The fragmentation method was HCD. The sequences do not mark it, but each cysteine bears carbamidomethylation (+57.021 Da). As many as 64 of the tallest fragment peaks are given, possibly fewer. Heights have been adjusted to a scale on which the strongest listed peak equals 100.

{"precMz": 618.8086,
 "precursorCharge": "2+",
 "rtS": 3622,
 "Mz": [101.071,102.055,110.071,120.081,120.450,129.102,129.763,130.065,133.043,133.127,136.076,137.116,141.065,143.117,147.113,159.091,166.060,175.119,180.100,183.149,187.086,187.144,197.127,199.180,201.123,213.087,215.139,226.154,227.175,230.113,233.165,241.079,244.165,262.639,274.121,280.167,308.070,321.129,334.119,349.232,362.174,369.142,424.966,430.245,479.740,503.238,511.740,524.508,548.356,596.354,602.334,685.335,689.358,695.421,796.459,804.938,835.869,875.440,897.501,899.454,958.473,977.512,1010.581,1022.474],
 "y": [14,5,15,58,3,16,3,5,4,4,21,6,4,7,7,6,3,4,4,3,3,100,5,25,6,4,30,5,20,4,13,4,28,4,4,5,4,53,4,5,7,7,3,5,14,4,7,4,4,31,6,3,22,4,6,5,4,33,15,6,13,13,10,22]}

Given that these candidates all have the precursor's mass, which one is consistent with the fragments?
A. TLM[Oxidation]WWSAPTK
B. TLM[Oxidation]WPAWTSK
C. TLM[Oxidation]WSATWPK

C. Matches (b and y ions) = 7 for A, 7 for B and 10 for C.

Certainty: 0.99
Interpreted peaks: 129.102 y1-H2O, 147.113 y1, 159.091 Imm-W, 187.144 a2, 197.127 b2-H2O, 215.139 b2, 226.154 y2-H2O, 244.165 y2, 362.174 b3, 430.245 y3, 479.740 y8-CH4SO²⁺, 511.740 y8²⁺, 602.334 y5, 689.358 y6, 875.440 y7, 958.473 y8-CH4SO, 1022.474 y8